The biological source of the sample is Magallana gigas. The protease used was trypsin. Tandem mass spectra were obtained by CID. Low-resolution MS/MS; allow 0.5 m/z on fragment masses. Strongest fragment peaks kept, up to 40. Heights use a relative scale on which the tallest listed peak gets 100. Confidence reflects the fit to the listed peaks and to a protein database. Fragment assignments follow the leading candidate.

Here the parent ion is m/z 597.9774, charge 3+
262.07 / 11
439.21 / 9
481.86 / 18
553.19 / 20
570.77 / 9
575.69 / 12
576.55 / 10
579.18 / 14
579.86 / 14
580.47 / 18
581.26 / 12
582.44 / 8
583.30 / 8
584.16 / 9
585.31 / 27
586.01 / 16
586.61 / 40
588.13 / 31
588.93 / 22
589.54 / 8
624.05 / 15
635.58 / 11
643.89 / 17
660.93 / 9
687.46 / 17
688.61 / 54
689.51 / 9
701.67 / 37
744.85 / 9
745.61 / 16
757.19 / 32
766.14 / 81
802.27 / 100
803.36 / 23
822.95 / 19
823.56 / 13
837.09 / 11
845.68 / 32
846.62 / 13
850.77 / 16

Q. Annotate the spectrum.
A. b2 (262.07) | b7(2+) (439.21) | b9(2+) (553.19) | y10(2+) (579.86) | y11(2+) (643.89) | b11(2+) (660.93) | y6 (687.46) | y12(2+) (701.67) | y13(2+) (766.14) | y7 (802.27) | y7 M+1 (803.36) | y14(2+) (822.95)

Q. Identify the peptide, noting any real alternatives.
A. FNEDQKDIDNTVILK - 0.99